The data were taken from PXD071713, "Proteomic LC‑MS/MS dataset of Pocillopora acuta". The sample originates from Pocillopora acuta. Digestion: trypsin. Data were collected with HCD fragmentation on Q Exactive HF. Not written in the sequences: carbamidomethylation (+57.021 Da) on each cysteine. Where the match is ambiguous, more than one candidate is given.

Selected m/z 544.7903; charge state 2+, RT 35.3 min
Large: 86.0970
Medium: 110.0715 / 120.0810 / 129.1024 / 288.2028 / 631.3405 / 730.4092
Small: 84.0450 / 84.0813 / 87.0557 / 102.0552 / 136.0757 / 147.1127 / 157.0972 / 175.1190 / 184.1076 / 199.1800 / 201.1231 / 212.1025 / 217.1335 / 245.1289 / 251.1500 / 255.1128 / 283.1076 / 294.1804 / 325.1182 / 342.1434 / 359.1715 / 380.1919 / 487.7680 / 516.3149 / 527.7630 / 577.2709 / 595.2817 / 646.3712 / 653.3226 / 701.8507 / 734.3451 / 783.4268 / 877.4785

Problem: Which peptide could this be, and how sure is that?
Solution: NPFVDIDIR
Assignment confidence: very high

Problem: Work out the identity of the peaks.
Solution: Imm-L/I = 86.10, a1 = 87.06, Imm-F = 120.08, y1 = 175.12, a2 = 184.11, b2 = 212.10, int PF-28 = 217.13, int PF = 245.13, y2 = 288.20, b3-17 = 342.14, b3 = 359.17, y8(2+) = 487.77, y4 = 516.31, y5 = 631.34, y6 = 730.41, y7 = 877.48